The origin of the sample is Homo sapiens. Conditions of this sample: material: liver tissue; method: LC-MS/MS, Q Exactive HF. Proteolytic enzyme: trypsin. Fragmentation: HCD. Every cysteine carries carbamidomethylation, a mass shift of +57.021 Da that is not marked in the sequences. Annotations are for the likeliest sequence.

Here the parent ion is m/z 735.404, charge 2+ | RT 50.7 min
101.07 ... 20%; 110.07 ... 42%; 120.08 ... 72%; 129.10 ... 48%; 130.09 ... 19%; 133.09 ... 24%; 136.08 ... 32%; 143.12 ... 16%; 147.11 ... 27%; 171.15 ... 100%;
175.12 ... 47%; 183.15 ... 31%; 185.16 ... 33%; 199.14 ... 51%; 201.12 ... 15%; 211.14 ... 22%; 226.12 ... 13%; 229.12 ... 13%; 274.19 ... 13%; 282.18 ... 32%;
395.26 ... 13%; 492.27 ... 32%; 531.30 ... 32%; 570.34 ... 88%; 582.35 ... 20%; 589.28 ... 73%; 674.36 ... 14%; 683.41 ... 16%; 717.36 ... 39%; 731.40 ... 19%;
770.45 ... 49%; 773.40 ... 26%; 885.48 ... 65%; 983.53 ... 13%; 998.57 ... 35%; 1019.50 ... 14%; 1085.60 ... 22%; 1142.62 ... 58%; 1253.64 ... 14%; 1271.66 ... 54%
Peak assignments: y1 = 175.12, y2 = 274.19, y5 = 570.34, y6 = 683.41, y7 = 770.45, y8 = 885.48, y9 = 998.57, y10 = 1085.60, y11 = 1142.62, y12 = 1271.66, b2 = 199.14, y12-H2O = 1253.64, a2 = 171.15, int(LP-CO) = 183.15, int(SL) = 201.12, int(LP) = 211.14, int(PQ) = 226.12, int(VQ[Deamidated]) = 229.12, imm(Q) = 101.07
Best hit: VVQ[Deamidated]GSLDSLPQAVR
Posterior probability: 99%
Runners-up: -
Mods: deamidation on Q3 | Chemical formula: C63H108N18O22 | Theoretical neutral mass: 1468.7886 Da | Matched intensity: 53% | Bonds covered: 10 of 13 | Source protein: Phosphoenolpyruvate carboxykinase, cytosolic [GTP] (PCK1, P35558) | Residues: 15-28 | Neutral mass: 1468.793 Da | Residues the ladder does not order: P10-A12